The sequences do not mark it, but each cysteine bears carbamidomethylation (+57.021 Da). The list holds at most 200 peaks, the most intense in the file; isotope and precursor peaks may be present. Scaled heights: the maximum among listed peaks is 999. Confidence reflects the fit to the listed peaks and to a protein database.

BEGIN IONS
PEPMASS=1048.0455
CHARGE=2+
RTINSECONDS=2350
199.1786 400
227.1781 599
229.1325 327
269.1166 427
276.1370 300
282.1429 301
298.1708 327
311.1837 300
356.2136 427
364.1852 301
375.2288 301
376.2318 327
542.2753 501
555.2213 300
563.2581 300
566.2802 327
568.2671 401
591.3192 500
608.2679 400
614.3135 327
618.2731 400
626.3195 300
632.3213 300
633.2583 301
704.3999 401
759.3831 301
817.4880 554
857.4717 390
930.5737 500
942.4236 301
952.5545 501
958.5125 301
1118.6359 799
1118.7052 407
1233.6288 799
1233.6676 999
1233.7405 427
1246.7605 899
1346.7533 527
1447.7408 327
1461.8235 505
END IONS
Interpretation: LLEYDDIDGMILLSELSR
Match confidence: firm
Chemical formula: C92H151N21O32S
Monoisotopic mass: 2094.0555 Da
Intensity explained: 28%
Bonds covered: 8 of 17
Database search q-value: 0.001
Order not shown by the fragments: E3-D6, G9-M10, S14-R18
Explained peaks:
591.3192,y5
704.3999,y6 +L
817.4880,y7 +L
930.5737,y8 +I
1118.6359,y10 +GM
1233.6676,y11 +D
1346.7533,y12 +I
227.1781,b2 +LL

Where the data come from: The proteins were cleaved with trypsin.